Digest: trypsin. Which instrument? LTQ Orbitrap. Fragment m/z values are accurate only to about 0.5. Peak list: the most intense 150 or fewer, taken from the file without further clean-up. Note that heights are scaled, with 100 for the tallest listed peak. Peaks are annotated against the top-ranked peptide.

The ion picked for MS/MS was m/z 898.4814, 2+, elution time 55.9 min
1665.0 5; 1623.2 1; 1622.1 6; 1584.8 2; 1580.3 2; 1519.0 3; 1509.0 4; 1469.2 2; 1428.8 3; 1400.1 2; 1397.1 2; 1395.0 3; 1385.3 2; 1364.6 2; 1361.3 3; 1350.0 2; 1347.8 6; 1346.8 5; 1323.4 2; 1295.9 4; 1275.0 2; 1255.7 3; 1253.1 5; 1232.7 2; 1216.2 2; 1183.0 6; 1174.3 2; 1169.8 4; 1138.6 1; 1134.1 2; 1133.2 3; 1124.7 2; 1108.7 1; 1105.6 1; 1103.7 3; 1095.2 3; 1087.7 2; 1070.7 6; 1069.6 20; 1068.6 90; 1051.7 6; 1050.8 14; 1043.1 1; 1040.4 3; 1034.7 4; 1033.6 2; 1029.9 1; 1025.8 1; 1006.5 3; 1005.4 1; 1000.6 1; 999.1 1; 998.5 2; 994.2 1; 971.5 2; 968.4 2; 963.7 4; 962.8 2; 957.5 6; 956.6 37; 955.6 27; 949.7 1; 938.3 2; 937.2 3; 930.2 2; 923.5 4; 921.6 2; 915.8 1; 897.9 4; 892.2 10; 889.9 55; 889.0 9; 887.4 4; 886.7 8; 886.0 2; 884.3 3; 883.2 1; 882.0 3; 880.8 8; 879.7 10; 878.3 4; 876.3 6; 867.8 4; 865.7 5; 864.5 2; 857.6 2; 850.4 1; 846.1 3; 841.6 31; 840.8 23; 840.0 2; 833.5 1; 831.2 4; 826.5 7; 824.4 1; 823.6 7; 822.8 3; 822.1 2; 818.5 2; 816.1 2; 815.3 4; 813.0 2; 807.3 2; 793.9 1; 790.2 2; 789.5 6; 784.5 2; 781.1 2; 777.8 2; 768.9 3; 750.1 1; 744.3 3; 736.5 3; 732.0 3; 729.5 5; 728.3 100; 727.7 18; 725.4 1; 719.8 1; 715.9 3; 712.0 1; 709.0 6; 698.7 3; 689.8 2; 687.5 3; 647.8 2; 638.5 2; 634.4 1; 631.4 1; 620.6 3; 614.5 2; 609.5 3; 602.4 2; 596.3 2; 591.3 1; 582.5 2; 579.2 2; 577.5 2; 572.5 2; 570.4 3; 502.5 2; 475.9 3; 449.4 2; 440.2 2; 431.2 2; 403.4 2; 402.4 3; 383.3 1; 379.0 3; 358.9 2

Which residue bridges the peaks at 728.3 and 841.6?
The gap equals 113.3 and corresponds to leucine or isoleucine (L/I), which has a residue mass of 113.1.

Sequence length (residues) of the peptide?
Its length is 16 residues.

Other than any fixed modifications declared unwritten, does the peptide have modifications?
No, none.

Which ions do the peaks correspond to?
402.4,y3
728.3,y6
841.6,y7
956.6,y8
1295.9,y11
727.7,b7
840.8,b8
955.6,b9
1068.6,b10
1395.0,b13
1509.0,b14
1622.1,b15
596.3,b6-H2O
1050.8,b10-H2O
889.9,parent-H2O 2+
729.5,y6 isotope
957.5,y8 isotope
1623.2,b15 isotope

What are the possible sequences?
GSNIELLLDIPNDNLR (secure)

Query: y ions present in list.
y3, y6, y7, y8 and y11.

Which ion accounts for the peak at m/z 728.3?
The identity of the m/z 728.3 peak is y6: the last 6 residues (PNDNLR), charge 1+.

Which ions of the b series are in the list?
b7, b8, b9, b10, b13, b14 and b15.